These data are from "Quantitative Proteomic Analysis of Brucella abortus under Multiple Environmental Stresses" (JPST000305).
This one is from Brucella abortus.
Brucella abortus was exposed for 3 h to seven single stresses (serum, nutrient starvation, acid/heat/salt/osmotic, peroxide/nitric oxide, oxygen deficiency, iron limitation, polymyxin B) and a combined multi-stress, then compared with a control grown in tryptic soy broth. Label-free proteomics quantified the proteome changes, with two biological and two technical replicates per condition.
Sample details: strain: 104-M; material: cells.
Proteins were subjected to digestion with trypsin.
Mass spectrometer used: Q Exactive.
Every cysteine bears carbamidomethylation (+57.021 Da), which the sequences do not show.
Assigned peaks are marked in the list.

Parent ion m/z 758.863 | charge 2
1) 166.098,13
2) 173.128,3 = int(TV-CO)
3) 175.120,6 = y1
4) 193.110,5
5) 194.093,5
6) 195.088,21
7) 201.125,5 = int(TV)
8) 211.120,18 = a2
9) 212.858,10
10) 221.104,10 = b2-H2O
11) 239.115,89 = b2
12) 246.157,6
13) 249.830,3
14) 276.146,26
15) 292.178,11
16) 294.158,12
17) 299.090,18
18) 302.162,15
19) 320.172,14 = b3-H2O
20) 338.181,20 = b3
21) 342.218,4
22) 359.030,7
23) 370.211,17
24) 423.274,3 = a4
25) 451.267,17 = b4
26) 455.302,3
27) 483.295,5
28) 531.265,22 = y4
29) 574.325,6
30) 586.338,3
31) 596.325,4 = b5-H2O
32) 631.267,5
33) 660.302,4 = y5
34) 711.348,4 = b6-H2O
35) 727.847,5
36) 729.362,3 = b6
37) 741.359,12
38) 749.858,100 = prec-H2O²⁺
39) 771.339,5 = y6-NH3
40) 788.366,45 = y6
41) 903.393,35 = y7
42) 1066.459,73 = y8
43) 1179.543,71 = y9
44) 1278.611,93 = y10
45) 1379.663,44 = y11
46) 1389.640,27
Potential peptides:
* HTVLYDQENQNR 99%
Modifications: none | Molecular formula: C63H97N21O23 | Monoisotopic mass: 1515.7066 Da | Bonds covered: 9 of 11 | Source protein: 2-oxoglutarate dehydrogenase E1 component (sucA, Q57AX5) | Species: Brucella abortus | Residues the ladder does not order: N9-N11